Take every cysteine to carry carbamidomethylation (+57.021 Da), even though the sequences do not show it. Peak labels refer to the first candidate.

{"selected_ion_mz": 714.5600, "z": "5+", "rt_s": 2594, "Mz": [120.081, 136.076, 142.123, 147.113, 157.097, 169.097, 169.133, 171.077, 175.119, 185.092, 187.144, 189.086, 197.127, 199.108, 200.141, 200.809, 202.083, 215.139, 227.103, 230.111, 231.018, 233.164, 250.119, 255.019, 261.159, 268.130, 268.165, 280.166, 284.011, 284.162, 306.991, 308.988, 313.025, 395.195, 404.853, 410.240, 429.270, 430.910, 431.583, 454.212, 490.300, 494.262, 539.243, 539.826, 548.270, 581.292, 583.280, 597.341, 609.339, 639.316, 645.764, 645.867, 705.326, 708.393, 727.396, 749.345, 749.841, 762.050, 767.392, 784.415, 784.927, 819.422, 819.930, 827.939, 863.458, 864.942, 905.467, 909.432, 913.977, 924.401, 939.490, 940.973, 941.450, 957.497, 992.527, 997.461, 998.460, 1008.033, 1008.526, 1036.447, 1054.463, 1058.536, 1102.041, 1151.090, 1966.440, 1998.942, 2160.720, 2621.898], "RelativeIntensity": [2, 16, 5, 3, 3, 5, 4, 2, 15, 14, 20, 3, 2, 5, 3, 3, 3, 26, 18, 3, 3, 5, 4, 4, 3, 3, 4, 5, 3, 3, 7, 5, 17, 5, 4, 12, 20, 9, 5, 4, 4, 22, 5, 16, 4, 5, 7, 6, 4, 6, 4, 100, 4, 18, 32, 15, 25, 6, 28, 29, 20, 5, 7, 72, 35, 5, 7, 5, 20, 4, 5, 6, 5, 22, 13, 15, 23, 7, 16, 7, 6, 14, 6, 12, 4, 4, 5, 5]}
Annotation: y11^2 = 645.867, y14^2 = 827.939, y15^2 = 863.458, y12^2 = 727.396, y13^2 = 784.415, y21^3 = 767.392, b2 = 215.139, int. PEPAV = 494.262, y17^2 = 957.497, y16^2 = 913.977, a2 = 187.144, int. PE = 227.103, b7 = 708.393, imm Y = 136.076, y9^2 = 539.826, y18^2 13C = 1008.526, y1 = 175.119, y19^2 = 1058.536, int. PS = 185.092, y11^3 = 430.910, y14-NH3^2 13C = 819.930, y16-NH3^2 = 905.467, y18^2 = 1008.033, y10^2 = 597.341, y20^2 = 1102.041, int. TP = 199.108, y14-NH3^2 = 819.422, int. PEPAVS = 581.292, int. PA = 169.097, int. PEPA = 395.195, y8^2 = 490.300, y5 = 609.339, int. PAV = 268.165, int. SN = 202.083, int. ST = 189.086, int. PS-CO = 157.097, int. ST-H2O = 171.077, b2-H2O = 197.127
Peptide call: ITPEPAVSNTEEPSTTSTASNYPDVLTRPSLHR selected as M+1 (prob. 0.85)
Monoisotopic mass: 3566.7489 Da; Matched intensity: 64%; Bonds covered: 18 of 32; Residues the ladder does not order: I1-T2, P3-V7, S8-E12, L26-R28, P29-H32

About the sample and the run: The material is from Homo sapiens. Enzyme: trypsin. Fragmentation: HCD.